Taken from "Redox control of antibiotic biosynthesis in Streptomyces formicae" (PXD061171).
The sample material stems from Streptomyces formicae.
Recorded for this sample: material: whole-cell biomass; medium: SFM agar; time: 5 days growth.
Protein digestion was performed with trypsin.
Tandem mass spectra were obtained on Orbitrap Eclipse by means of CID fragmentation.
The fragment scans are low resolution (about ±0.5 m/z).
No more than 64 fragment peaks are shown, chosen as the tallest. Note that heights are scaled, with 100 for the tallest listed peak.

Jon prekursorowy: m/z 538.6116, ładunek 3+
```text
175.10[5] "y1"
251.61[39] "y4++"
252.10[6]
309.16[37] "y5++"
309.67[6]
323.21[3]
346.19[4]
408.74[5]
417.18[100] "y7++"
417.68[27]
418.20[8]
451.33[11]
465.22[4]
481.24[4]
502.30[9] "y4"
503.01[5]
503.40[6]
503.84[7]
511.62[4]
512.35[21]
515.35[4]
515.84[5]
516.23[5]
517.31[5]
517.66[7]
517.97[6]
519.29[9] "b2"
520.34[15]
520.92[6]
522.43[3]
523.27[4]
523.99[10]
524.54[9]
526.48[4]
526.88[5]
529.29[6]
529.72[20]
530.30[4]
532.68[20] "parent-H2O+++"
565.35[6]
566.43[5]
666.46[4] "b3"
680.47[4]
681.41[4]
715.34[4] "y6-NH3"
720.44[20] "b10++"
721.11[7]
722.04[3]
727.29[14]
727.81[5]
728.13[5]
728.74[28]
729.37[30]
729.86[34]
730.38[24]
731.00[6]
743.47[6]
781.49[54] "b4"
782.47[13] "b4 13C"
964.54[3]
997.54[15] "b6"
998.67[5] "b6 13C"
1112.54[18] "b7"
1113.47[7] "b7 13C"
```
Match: (tmtpro)-LTFDTDDNGRR
Estimated probability: 99%
Modified residues: a TMTpro tag on the N-terminus
Chemical formula: C61[13C]7H109N19[15N]2O24
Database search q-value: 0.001
Residues the ladder does not order: L1-T2, T5-D6, N8-R10